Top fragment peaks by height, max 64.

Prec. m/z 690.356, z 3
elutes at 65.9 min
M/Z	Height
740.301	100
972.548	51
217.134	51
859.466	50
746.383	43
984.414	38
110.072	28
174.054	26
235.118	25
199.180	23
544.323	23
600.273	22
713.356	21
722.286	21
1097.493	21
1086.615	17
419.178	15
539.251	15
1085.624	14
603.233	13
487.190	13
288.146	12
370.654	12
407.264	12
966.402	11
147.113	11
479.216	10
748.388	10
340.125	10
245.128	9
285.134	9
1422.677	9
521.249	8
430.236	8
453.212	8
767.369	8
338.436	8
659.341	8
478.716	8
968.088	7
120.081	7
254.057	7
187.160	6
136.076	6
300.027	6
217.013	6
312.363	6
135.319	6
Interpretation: HPASEW(diox)PFLIISDHFLK [0.85]
Theoretical neutral mass: 2068.0418 Da | Order not fixed by the main ion series: H1-P2, A3-W6, F15-L16
Identified fragments: 147.113: y1, 407.264: y3, 544.323: y4, 659.341: y5, 746.383: y6, 859.466: y7, 430.236: y7++, 972.548: y8, 1085.624: y9, 235.118: b2, 740.301: b6, 370.654: b6++, 419.178: b7++, 984.414: b8, 1097.493: b9, 288.146: b3-H2O, 722.286: b6-H2O, 966.402: b8-H2O, 217.134: PF-CO internal, 245.128: PF internal, 285.134: HF internal, 340.125: SDH internal, 487.190: SDHF internal, 110.072: immonium H, 120.081: immonium F

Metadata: Sampled organism(s): Mus musculus. Peptides were generated by digestion with trypsin. Data were collected with HCD fragmentation on Q Exactive.